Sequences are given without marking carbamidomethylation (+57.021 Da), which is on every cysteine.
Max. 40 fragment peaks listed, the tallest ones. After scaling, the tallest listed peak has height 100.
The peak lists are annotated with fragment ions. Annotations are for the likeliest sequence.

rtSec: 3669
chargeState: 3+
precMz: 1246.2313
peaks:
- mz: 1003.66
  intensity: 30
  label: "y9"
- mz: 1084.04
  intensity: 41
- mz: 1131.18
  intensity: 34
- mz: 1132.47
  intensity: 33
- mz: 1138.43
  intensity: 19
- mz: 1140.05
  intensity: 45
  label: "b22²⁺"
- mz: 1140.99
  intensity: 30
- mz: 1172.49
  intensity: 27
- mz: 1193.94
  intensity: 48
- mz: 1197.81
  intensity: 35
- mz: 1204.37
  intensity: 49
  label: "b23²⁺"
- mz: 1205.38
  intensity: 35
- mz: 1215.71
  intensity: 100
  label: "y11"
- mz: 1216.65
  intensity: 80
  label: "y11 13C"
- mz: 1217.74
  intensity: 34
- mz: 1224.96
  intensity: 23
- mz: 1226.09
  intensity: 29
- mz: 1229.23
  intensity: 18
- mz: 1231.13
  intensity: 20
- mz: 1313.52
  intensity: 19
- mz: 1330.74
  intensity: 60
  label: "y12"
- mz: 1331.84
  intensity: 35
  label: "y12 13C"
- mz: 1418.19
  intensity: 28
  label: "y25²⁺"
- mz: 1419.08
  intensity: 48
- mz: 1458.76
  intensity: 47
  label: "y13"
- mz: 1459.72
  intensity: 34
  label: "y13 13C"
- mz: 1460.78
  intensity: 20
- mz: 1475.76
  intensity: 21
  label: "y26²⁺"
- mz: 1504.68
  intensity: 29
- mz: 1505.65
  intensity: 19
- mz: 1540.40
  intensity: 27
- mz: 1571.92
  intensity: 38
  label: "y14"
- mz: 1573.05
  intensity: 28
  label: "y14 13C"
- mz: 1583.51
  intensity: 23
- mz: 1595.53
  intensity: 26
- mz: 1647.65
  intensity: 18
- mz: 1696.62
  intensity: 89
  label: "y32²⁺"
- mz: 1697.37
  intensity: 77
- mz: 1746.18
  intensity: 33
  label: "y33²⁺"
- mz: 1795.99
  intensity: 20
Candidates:
  M[+15.9949]VVGGAQAGDSGTYHCTAAEWIQDPDGSWVQVAEK (strong)
Molecular formula: C160H238N44O56S2 | Share of listed intensity explained: 49% | Bond coverage: 9 of 34 | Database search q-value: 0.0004 | Species: Mus musculus

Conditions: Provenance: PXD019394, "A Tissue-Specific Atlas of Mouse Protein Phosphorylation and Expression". Species: Mus musculus. Sample conditions: run type: fraction series; material: brain; extract: whole proteome, in-gel tryptic digest; fraction: 6. The peptides come from proteins digested with trypsin. Fragmentation: CID; instrument: LTQ Orbitrap. Fragment m/z values are accurate only to about 0.5.